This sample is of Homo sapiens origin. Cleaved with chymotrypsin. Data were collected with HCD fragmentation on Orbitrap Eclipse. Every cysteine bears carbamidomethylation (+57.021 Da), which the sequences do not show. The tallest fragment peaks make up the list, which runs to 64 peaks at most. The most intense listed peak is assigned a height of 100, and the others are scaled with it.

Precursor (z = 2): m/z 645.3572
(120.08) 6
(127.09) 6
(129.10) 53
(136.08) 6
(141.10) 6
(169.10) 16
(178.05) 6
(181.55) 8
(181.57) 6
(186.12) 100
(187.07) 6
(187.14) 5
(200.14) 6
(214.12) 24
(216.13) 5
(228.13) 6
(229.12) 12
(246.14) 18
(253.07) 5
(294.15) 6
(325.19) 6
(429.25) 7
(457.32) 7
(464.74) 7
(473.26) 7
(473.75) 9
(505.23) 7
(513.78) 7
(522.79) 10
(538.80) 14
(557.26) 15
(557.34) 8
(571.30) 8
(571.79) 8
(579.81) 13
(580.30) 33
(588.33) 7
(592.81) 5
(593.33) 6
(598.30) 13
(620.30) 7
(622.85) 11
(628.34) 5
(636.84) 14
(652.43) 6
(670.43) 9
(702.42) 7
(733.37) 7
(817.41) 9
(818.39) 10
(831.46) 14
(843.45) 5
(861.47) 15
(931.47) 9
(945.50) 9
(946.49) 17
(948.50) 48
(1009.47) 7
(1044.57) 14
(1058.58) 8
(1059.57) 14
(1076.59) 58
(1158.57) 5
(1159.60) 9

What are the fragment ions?
m/z 246.14: y2 +NL
m/z 620.30: y6
m/z 733.37: y7 +I
m/z 861.47: y8 +K
m/z 948.50: y9 +S
m/z 1076.59: y10 +K
m/z 538.80: y10++
m/z 588.33: y11++ +V
m/z 214.12: b2 +NV
m/z 429.25: b4 +KS
m/z 557.34: b5 +K
m/z 670.43: b6 +I
m/z 1044.57: b10
m/z 522.79: b10++
m/z 579.81: b11++ +N
m/z 228.13: y2-H2O
m/z 229.12: y2-NH3
m/z 843.45: y8-H2O
m/z 931.47: y9-NH3
m/z 1058.58: y10-H2O
m/z 1059.57: y10-NH3
m/z 325.19: b3-NH3
m/z 513.78: b10-H2O++
m/z 571.30: b11-NH3++
m/z 186.12: a2
m/z 636.84: precursor-NH3++
m/z 216.13: int(KS)
m/z 457.32: int(KSKI)

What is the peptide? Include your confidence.
NVKSKIGSTENL (high, 99%)

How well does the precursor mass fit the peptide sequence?
Calculated m/z 645.3566 implies an error of +0.9 ppm.

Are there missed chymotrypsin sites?
No missed cleavages.